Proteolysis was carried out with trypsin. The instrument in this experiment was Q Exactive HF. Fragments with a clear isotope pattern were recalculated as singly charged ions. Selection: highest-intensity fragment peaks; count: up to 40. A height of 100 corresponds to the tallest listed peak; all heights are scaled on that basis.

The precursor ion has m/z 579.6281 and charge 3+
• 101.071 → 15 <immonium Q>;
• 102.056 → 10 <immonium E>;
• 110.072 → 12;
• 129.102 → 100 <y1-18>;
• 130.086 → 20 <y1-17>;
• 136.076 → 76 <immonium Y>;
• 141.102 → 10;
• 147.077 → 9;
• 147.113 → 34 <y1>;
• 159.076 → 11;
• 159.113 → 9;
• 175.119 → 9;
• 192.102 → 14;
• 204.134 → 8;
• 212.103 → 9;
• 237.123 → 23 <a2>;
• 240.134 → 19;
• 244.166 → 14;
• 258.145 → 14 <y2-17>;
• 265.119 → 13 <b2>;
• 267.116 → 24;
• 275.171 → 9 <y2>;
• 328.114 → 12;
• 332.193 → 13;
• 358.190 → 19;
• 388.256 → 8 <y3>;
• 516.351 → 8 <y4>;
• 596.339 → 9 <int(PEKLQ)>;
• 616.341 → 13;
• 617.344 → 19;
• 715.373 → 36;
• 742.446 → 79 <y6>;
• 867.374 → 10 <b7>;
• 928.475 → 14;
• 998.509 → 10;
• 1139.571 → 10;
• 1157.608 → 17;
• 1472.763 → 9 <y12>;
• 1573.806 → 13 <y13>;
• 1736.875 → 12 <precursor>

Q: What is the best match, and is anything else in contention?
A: YTEKESEQPEKLQK
Confidence: 99%

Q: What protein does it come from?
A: E3 ubiquitin-protein ligase RBBP6 (Rbbp6, P97868), residues 1363 to 1376.

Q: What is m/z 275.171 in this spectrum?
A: Ion y2 is the peak at m/z 275.171: the last 2 residues (QK), charge 1+.

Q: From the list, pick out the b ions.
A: b2 and b7.

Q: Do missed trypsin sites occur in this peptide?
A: The missed-cleavage count is 2, with no cut after K4 and K11.